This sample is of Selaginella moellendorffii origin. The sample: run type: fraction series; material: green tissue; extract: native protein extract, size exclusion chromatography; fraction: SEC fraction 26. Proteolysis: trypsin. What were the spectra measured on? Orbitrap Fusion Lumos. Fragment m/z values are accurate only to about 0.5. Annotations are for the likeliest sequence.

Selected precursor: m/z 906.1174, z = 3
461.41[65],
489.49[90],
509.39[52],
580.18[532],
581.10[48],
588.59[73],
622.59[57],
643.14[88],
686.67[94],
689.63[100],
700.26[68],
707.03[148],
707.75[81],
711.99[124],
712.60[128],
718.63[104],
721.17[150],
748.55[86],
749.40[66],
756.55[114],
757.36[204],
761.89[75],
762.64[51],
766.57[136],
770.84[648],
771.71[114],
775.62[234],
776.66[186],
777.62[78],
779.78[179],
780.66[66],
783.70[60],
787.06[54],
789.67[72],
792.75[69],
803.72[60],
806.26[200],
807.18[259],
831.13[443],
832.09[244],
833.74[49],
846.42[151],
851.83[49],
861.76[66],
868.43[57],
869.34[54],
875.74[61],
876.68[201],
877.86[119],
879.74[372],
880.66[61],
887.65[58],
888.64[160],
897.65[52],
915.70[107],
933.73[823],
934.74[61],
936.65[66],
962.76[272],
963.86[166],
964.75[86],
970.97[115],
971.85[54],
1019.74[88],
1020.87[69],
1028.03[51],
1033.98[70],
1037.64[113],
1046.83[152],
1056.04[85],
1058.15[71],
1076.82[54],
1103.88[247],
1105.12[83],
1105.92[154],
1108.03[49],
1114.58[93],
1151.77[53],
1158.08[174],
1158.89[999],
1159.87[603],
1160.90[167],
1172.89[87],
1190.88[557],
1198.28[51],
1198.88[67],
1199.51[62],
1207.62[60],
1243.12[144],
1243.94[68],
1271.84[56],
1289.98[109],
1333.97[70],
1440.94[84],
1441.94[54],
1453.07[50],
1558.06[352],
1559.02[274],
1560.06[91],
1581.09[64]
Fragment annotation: 489.49 = y5; 580.18 = y11++; 588.59 = y6; 689.63 = y7; 962.76 = y9; 963.86 = y9 iso1; 1105.92 = b21-H2O++; 1151.77 = y22++; 1158.89 = y11; 1159.87 = y11 iso1; 1271.84 = b25++
Rank 1: DVQ(+0.98)AYVLGEHGDSSVPVWSTVSVAGR
Certainty: 0.50
Precursor neutral mass: 2715.330 Da